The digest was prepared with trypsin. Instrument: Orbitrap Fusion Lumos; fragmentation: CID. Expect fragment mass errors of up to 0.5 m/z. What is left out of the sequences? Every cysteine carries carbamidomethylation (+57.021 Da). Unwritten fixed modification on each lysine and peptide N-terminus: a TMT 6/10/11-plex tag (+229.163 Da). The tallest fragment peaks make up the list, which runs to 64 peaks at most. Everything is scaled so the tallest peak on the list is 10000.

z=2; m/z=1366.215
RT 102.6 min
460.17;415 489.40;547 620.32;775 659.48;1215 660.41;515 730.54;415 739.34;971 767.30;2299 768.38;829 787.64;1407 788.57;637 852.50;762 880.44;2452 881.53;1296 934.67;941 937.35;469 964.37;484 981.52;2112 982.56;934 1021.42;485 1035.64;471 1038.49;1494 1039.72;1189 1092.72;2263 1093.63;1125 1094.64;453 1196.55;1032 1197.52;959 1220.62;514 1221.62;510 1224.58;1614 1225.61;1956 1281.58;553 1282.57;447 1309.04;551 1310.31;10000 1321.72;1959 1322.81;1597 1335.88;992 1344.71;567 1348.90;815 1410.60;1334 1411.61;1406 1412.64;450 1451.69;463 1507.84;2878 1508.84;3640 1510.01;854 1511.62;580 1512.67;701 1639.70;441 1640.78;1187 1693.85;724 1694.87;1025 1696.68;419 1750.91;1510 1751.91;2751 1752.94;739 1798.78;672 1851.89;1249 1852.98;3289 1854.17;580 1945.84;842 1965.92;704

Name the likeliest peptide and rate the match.
TECFITGWGETQGTFGAGLLK
Certainty: 0.99
Alternative assignments: none close

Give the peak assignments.
1507.84 [y13], 880.44 [b5], 767.30 [b4], 1092.72 [y9], 981.52 [b6], 1321.72 [y11], 1224.58 [b8], 1322.81 [y11 13C], 1750.91 [y15], 1038.49 [b7], 787.64 [y6], 1411.61 [b10 13C], 1410.60 [b10], 881.53 [b5 13C], 1851.89 [y16], 659.48 [y4], 1093.63 [y9 13C], 1196.55 [a8], 739.34 [a4], 934.67 [y7], 982.56 [b6 13C], 768.38 [b4 13C], 620.32 [b3], 852.50 [a5], 1693.85 [y14], 788.57 [y6 13C], 1511.62 [b11], 1281.58 [b9], 489.40 [y2], 660.41 [y4 13C], 1220.62 [y10], 1035.64 [y8], 1282.57 [b9 13C], 1639.70 [b12], 1696.68 [b13], 730.54 [y5], 460.17 [b2]